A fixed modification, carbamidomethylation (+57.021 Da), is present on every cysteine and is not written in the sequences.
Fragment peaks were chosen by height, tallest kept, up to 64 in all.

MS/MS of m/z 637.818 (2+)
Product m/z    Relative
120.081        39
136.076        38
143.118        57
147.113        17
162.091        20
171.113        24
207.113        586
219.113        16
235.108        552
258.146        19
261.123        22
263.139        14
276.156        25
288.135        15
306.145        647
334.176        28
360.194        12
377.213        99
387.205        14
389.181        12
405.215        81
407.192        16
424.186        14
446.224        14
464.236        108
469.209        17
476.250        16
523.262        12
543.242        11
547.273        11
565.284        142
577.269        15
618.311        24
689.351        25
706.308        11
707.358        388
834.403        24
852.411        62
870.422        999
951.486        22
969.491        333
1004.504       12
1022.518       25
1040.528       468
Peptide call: SFAVYAATSTEK
Match probability: 99%
PTMs: none; Calculated mass: 1273.6190 Da; Protein match: Pleckstrin homology domain-containing family F member 2 isoform X1 (LOC113494918, A0A7E5VLN8); Measured neutral mass: 1273.621 Da
Fragment assignments: 147.113: y1, 276.156: y2, 464.236: y4, 565.284: y5, 707.358: y7, 870.422: y8, 969.491: y9, 1040.528: y10, 235.108: b2, 306.145: b3, 405.215: b4, 258.146: y2-H2O, 446.224: y4-H2O, 547.273: y5-H2O, 618.311: y6-H2O, 689.351: y7-H2O, 852.411: y8-H2O, 951.486: y9-H2O, 1022.518: y10-H2O, 288.135: b3-H2O, 387.205: b4-H2O, 207.113: a2, 143.118: internal-AV-CO, 171.113: internal-AV, 219.113: internal-FA, 263.139: internal-VY, 334.176: internal-AVY, 407.192: internal-YAAT, 120.081: imm. F, 136.076: imm. Y

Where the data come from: Organisms in this study: Spodoptera frugiperda and Trichoplusia ni. Experimental condition: strain: High Five; material: cells; extract: tryptic peptides, high pH reversed-phase prefractionated; method: MaxQuant Andromeda peak list, HCD FTMS. The digestion used trypsin. Fragments with a clear isotope pattern were recalculated as singly charged ions.